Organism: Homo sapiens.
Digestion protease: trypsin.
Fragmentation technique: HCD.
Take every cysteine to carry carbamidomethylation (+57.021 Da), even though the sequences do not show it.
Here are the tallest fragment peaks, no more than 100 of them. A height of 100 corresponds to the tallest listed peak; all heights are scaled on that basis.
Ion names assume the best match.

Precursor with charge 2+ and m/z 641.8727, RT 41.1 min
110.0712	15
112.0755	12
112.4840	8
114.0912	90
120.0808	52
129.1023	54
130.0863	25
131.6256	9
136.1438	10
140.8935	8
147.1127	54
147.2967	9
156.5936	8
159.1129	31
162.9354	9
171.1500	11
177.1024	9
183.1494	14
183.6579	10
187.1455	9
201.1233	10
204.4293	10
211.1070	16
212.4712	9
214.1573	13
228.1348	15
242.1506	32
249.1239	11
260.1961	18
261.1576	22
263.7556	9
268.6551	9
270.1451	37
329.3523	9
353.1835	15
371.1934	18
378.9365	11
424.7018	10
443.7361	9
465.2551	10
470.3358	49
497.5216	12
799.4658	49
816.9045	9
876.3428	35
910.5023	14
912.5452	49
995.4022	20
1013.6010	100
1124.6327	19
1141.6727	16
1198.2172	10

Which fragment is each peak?
114.0912: a1
129.1023: y1-H2O
130.0863: y1-NH3
147.1127: y1
201.1233: internal LS
242.1506: a2
260.1961: y2
270.1451: b2
353.1835: b3-H2O
371.1934: b3
470.3358: y4
799.4658: y7
912.5452: y8
1013.6010: y9
1124.6327: y10-NH3
1141.6727: y10

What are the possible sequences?
[+42.0106]-VQTLSNQPLLK
Probability correct: 0.99
Not ruled out: none

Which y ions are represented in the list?
y1, y2, y4, y7, y8, y9 and y10.

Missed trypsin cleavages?
None were missed.

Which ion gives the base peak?
At m/z 1013.6010: y9, corresponding to the last 9 residues (TLSNQPLLK), charge 1+.